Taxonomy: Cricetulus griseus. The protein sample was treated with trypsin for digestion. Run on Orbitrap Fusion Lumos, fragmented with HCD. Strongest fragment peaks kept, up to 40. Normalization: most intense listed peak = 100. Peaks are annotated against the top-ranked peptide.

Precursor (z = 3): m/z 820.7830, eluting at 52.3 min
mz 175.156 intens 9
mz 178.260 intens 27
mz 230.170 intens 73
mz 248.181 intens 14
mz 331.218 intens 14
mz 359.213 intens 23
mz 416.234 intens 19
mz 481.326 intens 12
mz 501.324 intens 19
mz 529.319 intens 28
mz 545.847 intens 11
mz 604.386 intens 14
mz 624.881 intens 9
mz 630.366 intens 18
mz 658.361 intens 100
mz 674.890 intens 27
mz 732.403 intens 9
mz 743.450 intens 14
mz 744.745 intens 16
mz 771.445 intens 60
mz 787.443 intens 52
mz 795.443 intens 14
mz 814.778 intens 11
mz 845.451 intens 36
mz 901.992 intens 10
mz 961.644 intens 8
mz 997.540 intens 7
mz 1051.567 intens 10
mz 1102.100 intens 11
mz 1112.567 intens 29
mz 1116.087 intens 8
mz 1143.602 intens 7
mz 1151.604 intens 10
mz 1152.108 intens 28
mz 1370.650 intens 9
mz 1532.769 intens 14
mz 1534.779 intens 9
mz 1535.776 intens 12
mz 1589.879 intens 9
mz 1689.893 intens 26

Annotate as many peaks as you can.
604.386 -> y(2); 961.644 -> y(3); 481.326 -> y(3)²⁺; 545.847 -> y(4)²⁺; 674.890 -> y(6)²⁺; 732.403 -> y(7)²⁺; 1689.893 -> y(9); 845.451 -> y(9)²⁺; 901.992 -> y(10)²⁺; 1051.567 -> y(13)²⁺; 359.213 -> b(1); 416.234 -> b(2); 529.319 -> b(3); 658.361 -> b(4); 771.445 -> b(5); 997.540 -> b(7); 1112.567 -> b(8); 1370.650 -> b(10); 331.218 -> a(1); 501.324 -> a(3); 630.366 -> a(4); 743.450 -> a(5); 814.778 -> prec-H2O³⁺; 230.170 -> tag ion

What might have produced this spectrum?
[TMT6plex]-EGLELPEDEEEK[TMT6plex]K[Succinyl]K[TMT6plex], probable, 90%

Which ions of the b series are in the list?
b1, b2, b3, b4, b5, b7, b8 and b10.

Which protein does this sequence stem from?
Heat shock protein HSP 90-alpha (HSP90AA1, P46633), residues 548 to 561; it is shared, with other genes numbering 8.

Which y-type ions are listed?
y2, y3, y4, y6, y7, y9, y10 and y13.